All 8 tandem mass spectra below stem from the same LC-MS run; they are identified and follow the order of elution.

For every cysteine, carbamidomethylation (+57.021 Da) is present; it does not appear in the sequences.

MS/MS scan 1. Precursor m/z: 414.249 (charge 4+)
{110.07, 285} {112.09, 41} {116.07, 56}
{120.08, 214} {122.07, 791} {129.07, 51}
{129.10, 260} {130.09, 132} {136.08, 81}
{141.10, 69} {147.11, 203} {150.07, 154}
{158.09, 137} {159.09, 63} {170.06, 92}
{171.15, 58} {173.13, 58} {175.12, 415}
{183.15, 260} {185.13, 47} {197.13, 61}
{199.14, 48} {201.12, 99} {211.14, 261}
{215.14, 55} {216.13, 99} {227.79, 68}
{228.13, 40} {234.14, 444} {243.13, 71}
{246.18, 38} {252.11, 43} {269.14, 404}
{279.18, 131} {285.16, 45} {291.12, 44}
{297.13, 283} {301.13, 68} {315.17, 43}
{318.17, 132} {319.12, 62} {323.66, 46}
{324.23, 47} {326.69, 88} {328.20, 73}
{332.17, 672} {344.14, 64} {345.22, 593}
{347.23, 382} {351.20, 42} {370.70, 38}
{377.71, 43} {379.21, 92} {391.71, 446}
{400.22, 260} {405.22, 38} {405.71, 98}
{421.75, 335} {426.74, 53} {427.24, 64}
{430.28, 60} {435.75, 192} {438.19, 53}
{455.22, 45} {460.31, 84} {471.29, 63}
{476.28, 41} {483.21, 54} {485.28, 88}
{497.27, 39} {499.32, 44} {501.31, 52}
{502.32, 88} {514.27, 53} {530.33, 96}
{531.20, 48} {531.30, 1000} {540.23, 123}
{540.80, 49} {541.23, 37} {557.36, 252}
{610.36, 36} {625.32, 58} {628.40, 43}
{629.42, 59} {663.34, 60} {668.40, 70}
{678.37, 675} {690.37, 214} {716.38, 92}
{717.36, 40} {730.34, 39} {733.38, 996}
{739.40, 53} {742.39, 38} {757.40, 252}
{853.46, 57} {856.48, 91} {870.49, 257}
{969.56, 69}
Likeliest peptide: KKELEEIVQPIISK [99%]
Peak identities: 234.14 y2; 347.23 y3; 129.10 b2++; 870.49 b7; 557.36 y5; 757.40 b6; 147.11 y1; 435.75 b7++; 130.09 y1-NH3; 279.18 y5++; 216.13 y2-H2O; 379.21 b6++; 485.28 b8++; 460.31 y4; 668.40 y6-NH3; 969.56 b8; 427.24 b7-NH3++; 853.46 b7-NH3; 426.74 b7-H2O++; 739.40 b6-H2O; 540.80 b9-NH3++; 324.23 PII internal; 499.32 b4; 476.28 b8-H2O++; 610.36 b5-H2O

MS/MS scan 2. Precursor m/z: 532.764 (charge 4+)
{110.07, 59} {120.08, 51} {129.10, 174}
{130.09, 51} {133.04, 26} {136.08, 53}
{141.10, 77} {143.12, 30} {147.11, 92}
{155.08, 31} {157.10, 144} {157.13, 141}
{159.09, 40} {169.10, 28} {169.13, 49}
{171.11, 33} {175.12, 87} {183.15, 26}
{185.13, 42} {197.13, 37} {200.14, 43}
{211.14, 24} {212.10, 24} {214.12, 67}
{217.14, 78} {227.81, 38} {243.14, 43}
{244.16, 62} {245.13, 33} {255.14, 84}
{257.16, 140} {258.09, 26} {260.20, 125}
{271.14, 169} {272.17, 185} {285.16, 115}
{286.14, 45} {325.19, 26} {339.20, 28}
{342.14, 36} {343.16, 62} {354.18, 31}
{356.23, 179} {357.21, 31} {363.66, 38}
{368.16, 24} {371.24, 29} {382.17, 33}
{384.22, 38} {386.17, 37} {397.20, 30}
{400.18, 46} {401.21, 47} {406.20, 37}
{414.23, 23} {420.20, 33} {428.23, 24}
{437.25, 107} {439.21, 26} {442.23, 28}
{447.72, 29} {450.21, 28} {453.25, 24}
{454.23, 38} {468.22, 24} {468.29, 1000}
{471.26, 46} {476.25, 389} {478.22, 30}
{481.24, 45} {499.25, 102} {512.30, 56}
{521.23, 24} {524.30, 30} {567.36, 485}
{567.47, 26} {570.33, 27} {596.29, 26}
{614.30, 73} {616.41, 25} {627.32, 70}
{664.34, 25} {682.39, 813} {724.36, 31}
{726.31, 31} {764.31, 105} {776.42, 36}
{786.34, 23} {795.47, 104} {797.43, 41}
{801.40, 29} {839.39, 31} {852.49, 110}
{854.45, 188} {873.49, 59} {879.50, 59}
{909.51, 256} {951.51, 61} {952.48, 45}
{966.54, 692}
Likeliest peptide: DSKHEELMLGDPCLKDLK [90%]
Peak identities: 129.10 y1-H2O; 260.20 y2; 437.25 y7++; 147.11 y1; 873.49 y7; 110.07 immonium H; 130.09 y1-NH3; 363.66 b6++; 776.42 y6; 420.20 b7++; 726.31 b6; 839.39 b7; 357.21 y3-H2O; 450.21 b4-H2O; 133.04 immonium C(cam); 616.41 y5; 468.22 b4
Another precursor seems to contribute: VGGGIDVPVPR (2+), giving 157.10 b2; 175.12 y1; 214.12 b3; 271.14 b4; 272.17 y2; 371.24 y3; 384.22 b5; 468.29 y4; 499.25 b6; 567.36 y5; 682.39 y6; 795.47 y7; 852.49 y8; 909.51 y9; 966.54 y10

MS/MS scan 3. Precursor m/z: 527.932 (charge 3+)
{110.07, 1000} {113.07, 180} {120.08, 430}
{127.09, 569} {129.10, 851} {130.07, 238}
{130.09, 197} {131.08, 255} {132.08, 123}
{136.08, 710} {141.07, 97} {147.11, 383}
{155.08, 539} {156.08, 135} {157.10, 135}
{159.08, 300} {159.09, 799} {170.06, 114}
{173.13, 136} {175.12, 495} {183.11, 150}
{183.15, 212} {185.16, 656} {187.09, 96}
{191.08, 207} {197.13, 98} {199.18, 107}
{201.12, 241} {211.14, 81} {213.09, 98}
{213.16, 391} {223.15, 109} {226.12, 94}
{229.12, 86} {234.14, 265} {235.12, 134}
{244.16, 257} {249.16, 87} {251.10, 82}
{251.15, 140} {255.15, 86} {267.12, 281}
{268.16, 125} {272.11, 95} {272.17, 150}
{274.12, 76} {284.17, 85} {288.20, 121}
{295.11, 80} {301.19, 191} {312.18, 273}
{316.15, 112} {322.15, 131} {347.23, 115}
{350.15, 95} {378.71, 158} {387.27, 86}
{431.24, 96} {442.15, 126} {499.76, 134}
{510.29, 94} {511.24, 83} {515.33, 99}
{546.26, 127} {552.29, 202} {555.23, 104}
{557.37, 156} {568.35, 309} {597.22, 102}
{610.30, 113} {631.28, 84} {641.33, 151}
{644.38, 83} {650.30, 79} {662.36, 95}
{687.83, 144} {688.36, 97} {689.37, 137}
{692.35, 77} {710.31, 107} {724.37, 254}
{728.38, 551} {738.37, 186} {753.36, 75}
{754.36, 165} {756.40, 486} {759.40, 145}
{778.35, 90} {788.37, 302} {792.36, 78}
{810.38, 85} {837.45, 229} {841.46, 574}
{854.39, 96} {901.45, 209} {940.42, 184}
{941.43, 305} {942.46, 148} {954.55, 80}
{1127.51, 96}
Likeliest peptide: DAESHGLIDEQVLR [90%]
Peak identities: 110.07 immonium H; 175.12 y1; 159.08 a2; 759.40 y6; 689.37 y12-H2O++; 288.20 y2; 710.31 b7; 597.22 b6; 515.33 y4; 387.27 y3; 644.38 y5
Another precursor seems to contribute: GPLM[Oxidation]MYISK (2+), giving 147.11 y1; 155.08 b2; 234.14 y2; 268.16 b3; 347.23 y3; 510.29 y4; 641.33 y5; 788.37 y6; 901.45 y7

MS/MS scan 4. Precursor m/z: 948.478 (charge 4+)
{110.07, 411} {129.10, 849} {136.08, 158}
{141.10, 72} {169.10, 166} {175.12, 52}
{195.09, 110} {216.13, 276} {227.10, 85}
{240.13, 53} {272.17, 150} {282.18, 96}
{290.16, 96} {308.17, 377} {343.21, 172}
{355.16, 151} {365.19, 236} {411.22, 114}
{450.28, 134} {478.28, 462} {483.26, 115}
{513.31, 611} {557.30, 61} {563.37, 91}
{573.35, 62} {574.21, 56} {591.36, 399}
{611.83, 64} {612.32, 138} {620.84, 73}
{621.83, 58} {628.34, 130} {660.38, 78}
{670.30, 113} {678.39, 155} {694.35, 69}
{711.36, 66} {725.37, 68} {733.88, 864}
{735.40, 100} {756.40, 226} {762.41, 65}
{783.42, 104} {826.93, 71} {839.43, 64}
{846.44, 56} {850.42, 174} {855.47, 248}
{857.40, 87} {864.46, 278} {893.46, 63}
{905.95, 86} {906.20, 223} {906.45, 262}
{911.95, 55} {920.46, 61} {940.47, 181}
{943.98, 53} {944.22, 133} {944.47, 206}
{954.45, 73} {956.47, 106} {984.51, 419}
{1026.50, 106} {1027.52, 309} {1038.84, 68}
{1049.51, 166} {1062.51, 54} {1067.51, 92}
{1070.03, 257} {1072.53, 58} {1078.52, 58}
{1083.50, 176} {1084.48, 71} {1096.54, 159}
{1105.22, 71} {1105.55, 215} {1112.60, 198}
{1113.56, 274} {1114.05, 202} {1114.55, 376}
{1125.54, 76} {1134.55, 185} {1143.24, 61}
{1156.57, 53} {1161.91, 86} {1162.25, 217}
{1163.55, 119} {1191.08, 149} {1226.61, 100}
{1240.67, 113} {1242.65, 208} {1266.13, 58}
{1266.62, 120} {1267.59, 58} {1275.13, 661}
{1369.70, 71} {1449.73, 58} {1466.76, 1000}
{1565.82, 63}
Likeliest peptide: LGHGLLSGEYSKPALESGDGEQVPEQKEVQDGIAPR [99%]
Peak identities: 1466.76 y13; 733.88 y13++; 1275.13 y24++; 513.31 y5; 478.28 b5; 984.51 y9; 110.07 immonium H; 591.36 b6; 308.17 b3; 1114.55 b11; 1027.52 b10; 864.46 b9; 216.13 SK internal; 906.45 y34++++ 2nd isotope; 1070.03 y20++; 855.47 y8; 365.19 b4; 756.40 y7; 906.20 y34++++ isotope; 1162.25 y33+++ isotope; 1105.55 y31+++ isotope; 1242.65 b12; 944.47 precursor-NH3++++ isotope; 1112.60 y10; 1134.55 y21++; 940.47 y17++; 850.42 y24+++; 343.21 y3; 1049.51 b21++; 169.10 PA internal; 1096.54 b11-H2O; 136.08 immonium Y; 678.39 b7; 355.16 PEQ internal; 272.17 y2; 1191.08 y22++; 612.32 y11-NH3++; 450.28 a5; 944.22 precursor-NH3++++; 628.34 y6; 1266.62 y24-NH3++; 483.26 PEQK internal; 411.22 PALE internal; 1240.67 y11; 195.09 GH internal; 1026.50 y19++; 956.47 b19++; 783.42 y14++; 1226.61 y23++; 282.18 PAL internal; 290.16 b3-H2O; 1067.51 y30+++; 563.37 a6; 905.95 y34++++; 1161.91 y33+++; 227.10 PE internal; 660.38 b7-H2O; 1125.54 y21-H2O++; 620.84 y11++; 141.10 PA-CO internal; 1369.70 y12; 826.93 b16++; 1105.22 y31+++; 725.37 y13-NH3++; 711.36 PEQKEV internal; 762.41 b15++; 611.83 y11-H2O++; 1565.82 y14; 573.35 b6-H2O; 1267.59 b25-NH3++; 1266.13 y24-H2O++; 1449.73 y13-NH3; 621.83 b12++; 846.44 b9-H2O; 943.98 precursor-H2O++++; 175.12 y1

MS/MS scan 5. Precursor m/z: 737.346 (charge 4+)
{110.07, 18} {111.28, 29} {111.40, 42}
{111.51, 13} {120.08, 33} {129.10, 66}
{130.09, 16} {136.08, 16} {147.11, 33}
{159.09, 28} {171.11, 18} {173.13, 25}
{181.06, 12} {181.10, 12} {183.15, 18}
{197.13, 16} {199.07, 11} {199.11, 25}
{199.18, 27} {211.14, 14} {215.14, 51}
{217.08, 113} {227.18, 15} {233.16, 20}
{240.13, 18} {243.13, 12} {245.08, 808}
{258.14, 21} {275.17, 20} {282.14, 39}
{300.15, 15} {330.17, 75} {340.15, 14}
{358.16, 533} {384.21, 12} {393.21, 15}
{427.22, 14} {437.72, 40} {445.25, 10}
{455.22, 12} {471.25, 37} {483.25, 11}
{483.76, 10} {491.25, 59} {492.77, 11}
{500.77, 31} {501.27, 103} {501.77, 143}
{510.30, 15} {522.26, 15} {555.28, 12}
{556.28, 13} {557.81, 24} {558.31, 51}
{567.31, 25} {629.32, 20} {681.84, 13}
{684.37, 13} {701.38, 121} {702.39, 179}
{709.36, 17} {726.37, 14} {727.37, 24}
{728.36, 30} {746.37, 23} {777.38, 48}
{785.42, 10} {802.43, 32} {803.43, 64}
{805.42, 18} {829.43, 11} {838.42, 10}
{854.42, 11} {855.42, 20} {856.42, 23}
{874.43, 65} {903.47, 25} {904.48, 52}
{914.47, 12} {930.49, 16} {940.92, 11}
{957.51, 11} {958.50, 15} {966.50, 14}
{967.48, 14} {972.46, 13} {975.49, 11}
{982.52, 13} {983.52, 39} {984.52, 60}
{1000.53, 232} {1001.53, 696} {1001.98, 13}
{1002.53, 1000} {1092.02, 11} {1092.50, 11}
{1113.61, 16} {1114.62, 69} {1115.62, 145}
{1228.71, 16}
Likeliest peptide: EITEKYPEWLQSHQDSTPPEQFEK [90%]
Peak identities: 129.10 y1-H2O; 874.43 y7; 215.14 a2; 777.38 y6; 437.72 y7++; 147.11 y1; 120.08 immonium F; 159.09 immonium W; 746.37 b6-H2O; 856.42 y7-H2O; 258.14 y2-H2O; 110.07 immonium H; 709.36 b11++; 136.08 immonium Y; 130.09 y1-NH3; 972.46 b8-H2O; 243.13 b2; 455.22 b4-H2O; 975.49 y8; 1092.02 y18++
Another precursor seems to contribute: DEILPTTPISEQK (2+), giving 245.08 b2; 275.17 y2; 358.16 b3; 471.25 b4; 491.25 y4; 701.38 y6; 802.43 y7; 903.47 y8; 1000.53 y9; 1113.61 y10

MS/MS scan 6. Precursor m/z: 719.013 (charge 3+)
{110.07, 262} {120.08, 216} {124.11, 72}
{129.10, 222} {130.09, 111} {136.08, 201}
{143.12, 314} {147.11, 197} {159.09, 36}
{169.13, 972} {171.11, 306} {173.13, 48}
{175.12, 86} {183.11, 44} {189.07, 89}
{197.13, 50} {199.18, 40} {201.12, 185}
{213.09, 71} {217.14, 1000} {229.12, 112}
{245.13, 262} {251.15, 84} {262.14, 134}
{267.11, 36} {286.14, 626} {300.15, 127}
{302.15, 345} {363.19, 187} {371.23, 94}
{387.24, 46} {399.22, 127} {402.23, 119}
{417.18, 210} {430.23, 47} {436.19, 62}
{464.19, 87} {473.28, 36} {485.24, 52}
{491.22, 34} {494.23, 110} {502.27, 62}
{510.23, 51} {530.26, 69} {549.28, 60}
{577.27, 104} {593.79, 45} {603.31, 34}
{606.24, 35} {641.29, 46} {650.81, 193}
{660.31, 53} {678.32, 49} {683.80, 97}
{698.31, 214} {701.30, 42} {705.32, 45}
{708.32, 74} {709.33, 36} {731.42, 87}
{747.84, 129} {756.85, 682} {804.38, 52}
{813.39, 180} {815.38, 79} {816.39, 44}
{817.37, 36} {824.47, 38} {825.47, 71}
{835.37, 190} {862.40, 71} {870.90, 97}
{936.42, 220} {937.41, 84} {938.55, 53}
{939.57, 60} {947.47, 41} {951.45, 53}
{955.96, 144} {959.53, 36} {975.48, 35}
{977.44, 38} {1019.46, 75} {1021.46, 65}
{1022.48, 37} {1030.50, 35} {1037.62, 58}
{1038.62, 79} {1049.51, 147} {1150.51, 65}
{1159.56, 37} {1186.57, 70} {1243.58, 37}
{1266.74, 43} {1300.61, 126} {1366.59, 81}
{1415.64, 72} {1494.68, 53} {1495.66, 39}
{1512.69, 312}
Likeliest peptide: IMGLDLPDGGHLTHGFMTDK [99%]
Peak identities: 217.14 a2; 756.85 y14++; 286.14 GLD internal; 302.15 b3; 143.12 GL-CO internal; 1512.69 y14; 171.11 GL internal; 110.07 immonium H; 245.13 b2; 129.10 y1-H2O; 936.42 y8; 120.08 immonium F; 698.31 y6; 417.18 MGLD internal; 147.11 y1; 650.81 y12++; 835.37 y7; 363.19 y3; 201.12 LD-CO internal; 813.39 y15++; 1049.51 y9; 955.96 y18++; 262.14 y2; 747.84 y14-H2O++; 399.22 GLDL internal; 1300.61 y12; 229.12 LD internal; 130.09 y1-NH3; 494.23 y4; 577.27 PDGGHL internal; 870.90 y16++; 189.07 MG internal; 464.19 PDGGH internal; 251.15 HL internal; 708.32 y13++; 1415.64 y13; 213.09 PD internal; 1186.57 y10; 530.26 b5; 1021.46 y19++; 502.27 a5; 1494.68 y14-H2O; 804.38 y15-H2O++; 641.29 y5; 593.79 y10++; 1495.66 y14-NH3; 1243.58 y11; 817.37 y7-H2O

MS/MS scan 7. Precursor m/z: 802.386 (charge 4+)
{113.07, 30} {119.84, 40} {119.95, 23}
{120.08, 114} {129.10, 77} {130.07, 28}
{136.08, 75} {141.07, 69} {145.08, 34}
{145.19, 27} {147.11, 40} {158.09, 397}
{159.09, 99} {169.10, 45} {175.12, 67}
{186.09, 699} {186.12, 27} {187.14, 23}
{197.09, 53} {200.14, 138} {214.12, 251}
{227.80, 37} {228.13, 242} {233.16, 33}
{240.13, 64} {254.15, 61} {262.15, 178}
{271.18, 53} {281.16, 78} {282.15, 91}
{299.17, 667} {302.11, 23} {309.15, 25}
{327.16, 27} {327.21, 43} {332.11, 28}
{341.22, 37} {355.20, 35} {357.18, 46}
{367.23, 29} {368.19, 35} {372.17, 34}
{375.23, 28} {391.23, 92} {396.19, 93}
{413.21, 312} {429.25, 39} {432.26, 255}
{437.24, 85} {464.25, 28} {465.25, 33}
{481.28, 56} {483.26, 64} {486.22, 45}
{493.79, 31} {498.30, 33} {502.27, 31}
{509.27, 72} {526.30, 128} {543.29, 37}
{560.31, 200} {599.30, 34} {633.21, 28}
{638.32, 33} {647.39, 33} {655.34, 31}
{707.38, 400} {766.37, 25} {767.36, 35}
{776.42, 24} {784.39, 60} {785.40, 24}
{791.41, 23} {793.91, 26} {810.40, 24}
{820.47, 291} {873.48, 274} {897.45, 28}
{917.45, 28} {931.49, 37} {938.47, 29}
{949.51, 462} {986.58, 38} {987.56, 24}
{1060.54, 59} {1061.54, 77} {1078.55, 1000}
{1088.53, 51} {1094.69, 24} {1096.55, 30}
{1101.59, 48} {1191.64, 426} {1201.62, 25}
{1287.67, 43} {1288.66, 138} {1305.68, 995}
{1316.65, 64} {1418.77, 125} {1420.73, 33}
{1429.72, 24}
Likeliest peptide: VNLFTDFDKYMTISDEWDIPEKQPFK [90%]
Peak identities: 873.48 y7; 214.12 b2; 120.08 immonium F; 159.09 immonium W; 391.23 y3; 437.24 y7++; 129.10 y1-H2O; 136.08 immonium Y; 197.09 b2-NH3; 1101.59 y9; 327.21 b3; 1287.67 y10; 147.11 y1; 986.58 y8; 647.39 y5; 493.79 y8++; 502.27 y4-NH3; 186.12 a2; 766.37 y12++
Another precursor seems to contribute: NAINIEELFQGISR (2+), giving 175.12 y1; 186.09 b2; 262.15 y2; 299.17 b3; 375.23 y3; 413.21 b4; 432.26 y4; 526.30 b5; 560.31 y5; 655.34 b6; 707.38 y6; 784.39 b7; 820.47 y7; 949.51 y8; 1078.55 y9; 1191.64 y10; 1305.68 y11; 1418.77 y12

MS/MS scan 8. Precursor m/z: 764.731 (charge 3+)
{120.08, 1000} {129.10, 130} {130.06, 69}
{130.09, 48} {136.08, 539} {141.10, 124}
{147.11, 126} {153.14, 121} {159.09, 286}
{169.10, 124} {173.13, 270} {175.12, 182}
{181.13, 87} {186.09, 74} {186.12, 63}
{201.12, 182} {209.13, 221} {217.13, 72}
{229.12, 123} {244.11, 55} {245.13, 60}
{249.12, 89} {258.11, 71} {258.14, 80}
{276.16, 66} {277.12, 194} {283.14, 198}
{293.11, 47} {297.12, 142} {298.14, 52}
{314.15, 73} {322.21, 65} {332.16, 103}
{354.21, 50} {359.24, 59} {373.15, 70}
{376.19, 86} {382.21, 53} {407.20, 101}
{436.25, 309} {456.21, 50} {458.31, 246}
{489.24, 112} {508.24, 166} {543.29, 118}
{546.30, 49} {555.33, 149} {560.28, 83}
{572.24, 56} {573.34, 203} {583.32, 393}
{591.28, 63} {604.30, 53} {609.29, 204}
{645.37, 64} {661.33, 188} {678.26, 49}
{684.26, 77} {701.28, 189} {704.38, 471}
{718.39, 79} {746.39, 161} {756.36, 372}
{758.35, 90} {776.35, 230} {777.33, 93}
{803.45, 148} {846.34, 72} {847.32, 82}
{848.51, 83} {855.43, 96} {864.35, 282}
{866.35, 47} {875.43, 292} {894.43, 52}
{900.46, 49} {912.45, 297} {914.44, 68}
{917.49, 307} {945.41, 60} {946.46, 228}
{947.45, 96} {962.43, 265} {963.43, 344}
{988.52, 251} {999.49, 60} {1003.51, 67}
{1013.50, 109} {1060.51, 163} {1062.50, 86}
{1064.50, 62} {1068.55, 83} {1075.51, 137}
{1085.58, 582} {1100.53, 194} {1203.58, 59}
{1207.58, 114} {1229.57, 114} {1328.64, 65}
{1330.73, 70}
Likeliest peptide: FEVLGVPFSLQLWDTAGQER [90%]
Peak identities: 120.08 immonium F; 159.09 immonium W; 962.43 y8; 776.35 y7; 277.12 b2; 661.33 y6; 175.12 y1; 1075.51 y9; 489.24 y4; 332.16 PFS internal; 249.12 a2; 376.19 b3; 560.28 y5; 314.15 PFS-H2O internal; 1330.73 b12; 945.41 y8-NH3; 1203.58 y10; 546.30 b5
Another precursor seems to contribute: WGEAGAEYVVESTGVFTTMEK (3+), giving 147.11 y1; 244.11 b2; 276.16 y2; 373.15 b3; 407.20 y3; 508.24 y4; 572.24 b6; 609.29 y5; 756.36 y6; 855.43 y7; 864.35 b8; 912.45 y8; 963.43 b9; 1013.50 y9; 1100.53 y10; 1229.57 y11; 1328.64 y12

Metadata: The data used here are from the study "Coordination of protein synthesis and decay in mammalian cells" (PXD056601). The sample was taken from Mus musculus. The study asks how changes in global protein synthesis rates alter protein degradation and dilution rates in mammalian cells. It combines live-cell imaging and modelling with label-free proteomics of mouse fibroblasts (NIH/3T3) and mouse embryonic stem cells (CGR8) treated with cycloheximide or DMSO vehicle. Peptides were produced with trypsin as the protease. Acquired on Orbitrap Exploris 480 with HCD.